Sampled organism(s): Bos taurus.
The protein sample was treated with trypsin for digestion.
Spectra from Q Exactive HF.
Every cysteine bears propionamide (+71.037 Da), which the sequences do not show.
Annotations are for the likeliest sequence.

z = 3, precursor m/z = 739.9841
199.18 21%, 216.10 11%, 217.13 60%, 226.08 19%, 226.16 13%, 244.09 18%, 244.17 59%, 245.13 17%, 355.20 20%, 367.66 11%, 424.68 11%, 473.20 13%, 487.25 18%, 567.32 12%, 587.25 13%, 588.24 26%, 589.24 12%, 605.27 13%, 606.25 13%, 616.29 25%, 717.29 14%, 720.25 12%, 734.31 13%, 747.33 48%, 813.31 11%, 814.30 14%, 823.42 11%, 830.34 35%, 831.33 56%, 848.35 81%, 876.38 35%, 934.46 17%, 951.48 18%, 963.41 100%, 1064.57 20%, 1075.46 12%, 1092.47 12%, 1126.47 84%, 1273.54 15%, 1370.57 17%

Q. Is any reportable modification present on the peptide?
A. None.

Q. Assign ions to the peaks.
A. 244.17 = y2 +PK; 487.25 = y4 +NE; 616.29 = y5 +E; 747.33 = y6 +M; 876.38 = y7 +E; 963.41 = y8 +S; 1126.47 = y9 +Y; 1273.54 = y10 +F; 605.27 = b5; 734.31 = b6 +E; 848.35 = b7 +N; 1092.47 = b9 +PF; 226.16 = y2-H2O; 355.20 = y3-H2O; 473.20 = y8-H2O 2+; 226.08 = b2-NH3; 587.25 = b5-H2O; 588.24 = b5-NH3; 717.29 = b6-NH3; 830.34 = b7-H2O; 831.33 = b7-NH3; 216.10 = int(NT); 217.13 = int(PF-CO); 244.09 = int(EN); 245.13 = int(PF)

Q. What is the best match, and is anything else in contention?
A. {"QNTNFENPFYSEMENEPK": "confident"}

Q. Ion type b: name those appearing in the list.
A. b5, b6, b7 and b9.

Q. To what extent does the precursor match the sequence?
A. Taking 739.9846 as the calculated m/z, the error equals -0.7 ppm.

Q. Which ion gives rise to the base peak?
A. m/z: 963.41 | Ion: y8 | Description: the last 8 residues (SEMENEPK), charge 1+